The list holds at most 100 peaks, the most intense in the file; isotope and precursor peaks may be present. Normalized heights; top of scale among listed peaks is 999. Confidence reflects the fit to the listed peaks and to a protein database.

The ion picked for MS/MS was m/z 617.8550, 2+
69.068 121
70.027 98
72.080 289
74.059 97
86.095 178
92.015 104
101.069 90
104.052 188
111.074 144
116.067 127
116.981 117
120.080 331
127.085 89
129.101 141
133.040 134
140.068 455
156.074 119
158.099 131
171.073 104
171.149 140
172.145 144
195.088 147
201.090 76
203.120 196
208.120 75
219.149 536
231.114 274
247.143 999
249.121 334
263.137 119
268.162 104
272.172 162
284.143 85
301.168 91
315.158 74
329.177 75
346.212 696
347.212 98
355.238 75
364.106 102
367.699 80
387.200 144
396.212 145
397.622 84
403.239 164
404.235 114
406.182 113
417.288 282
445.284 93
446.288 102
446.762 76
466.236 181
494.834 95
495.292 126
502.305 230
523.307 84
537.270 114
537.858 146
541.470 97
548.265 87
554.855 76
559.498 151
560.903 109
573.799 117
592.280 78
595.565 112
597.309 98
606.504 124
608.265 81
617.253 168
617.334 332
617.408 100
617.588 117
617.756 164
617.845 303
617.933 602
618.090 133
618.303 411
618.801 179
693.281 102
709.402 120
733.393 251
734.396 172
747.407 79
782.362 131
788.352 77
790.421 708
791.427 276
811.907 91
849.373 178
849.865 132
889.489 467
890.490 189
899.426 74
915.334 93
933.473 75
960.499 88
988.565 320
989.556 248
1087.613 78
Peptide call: FVVVGPGIGAYR
Confidence: 0.99
Modifications: none
Elemental formula: C59H91N15O14
Theoretical neutral mass: 1233.6870 Da
Intensity explained: 39%
Source protein: IMP cyclohydrolase (purO, I3R0J5)
Protein positions: 6-17
Species: Haloferax mediterranei
Stretches of unproven order: P6-I8, G9-R12
Fragment ions: 247.14 b2; 790.42 y8; 346.21 b3; 219.15 a2; 889.49 y9; 120.08 F immonium; 988.57 y10; 617.85 precursor(2+); 72.08 V immonium; 417.29 a4; 791.43 y8 iso1; 733.39 y7; 502.31 b5; 890.49 y9 iso1; 466.24 y4; 86.10 L/I immonium; 734.40 y7 iso1; 387.20 y8-17(2+); 347.21 b3 iso1; 445.28 b4; 1087.61 y11

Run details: Sampled organism(s): Haloferax mediterranei ATCC 33500. Sample details: strain: R-4 (ATCC 33500); material: membrane fraction (detergent micelles); genotype: wild type; treatment: anaerobic with 50 mM nitrate (denitrifying); time: 6 days anaerobic incubation; medium: 20% salt water with 0.5% yeast extract; extract: Triton X-100 solubilised membrane proteins; method: reversed-phase peptide LC, positive ESI QTOF, Auto MS/MS. Enzyme used for proteolysis: trypsin. Fragmentation used: CID.